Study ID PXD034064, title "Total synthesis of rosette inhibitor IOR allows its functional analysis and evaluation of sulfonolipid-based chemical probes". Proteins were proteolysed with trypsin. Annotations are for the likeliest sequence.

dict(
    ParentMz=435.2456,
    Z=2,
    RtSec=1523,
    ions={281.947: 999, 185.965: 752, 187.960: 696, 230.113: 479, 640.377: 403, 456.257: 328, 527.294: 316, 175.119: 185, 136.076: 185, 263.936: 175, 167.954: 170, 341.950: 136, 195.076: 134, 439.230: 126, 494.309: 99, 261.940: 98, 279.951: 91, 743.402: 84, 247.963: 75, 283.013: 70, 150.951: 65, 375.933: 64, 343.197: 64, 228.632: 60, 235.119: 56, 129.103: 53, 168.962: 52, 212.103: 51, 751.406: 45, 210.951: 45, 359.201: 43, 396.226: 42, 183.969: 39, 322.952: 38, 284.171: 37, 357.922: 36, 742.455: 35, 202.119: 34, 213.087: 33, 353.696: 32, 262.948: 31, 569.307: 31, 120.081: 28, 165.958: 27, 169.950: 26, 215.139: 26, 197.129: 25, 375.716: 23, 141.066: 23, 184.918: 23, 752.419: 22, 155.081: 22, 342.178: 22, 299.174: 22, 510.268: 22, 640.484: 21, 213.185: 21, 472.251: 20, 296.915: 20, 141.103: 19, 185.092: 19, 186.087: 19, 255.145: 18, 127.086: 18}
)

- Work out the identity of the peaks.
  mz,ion
175.119,y1
202.119,a2
212.103,b2-H2O
213.087,b2-NH3
228.632,y4²⁺
230.113,b2
255.145,y5-H2O²⁺
342.178,y3-NH3
343.197,b3
359.201,y3
375.716,y7-H2O²⁺
396.226,b4-H2O
439.230,y4-NH3
456.257,y4
510.268,y5-NH3
527.294,y5
640.377,y6
751.406,y7-NH3

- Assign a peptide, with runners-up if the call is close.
  TQIAPPSR (prob. 0.98)

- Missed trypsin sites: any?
  No missed sites.

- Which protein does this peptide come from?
  RNA helicase (PTSG_08854, F2UKW6, Salpingoeca rosetta), residues 362 to 369.

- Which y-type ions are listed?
  y1, y3, y4, y5 and y6.